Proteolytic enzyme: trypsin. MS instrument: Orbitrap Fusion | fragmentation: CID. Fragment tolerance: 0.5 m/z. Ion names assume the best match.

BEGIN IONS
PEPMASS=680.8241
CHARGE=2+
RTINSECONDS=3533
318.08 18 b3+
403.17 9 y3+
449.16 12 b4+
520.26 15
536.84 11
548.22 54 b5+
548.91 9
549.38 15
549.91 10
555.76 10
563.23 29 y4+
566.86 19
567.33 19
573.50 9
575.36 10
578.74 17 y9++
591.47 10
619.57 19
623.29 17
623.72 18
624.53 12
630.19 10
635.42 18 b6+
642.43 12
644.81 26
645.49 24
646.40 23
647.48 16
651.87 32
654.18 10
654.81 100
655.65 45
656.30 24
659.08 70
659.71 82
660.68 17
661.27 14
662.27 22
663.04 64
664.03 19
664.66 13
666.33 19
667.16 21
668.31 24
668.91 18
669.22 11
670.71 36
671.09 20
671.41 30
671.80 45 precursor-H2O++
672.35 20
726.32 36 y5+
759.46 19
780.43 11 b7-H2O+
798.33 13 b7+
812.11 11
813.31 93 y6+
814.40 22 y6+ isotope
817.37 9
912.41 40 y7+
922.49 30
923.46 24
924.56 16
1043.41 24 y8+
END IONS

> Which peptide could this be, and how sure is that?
{"GFIMVSYC(+57.02)DIR": "very strong"}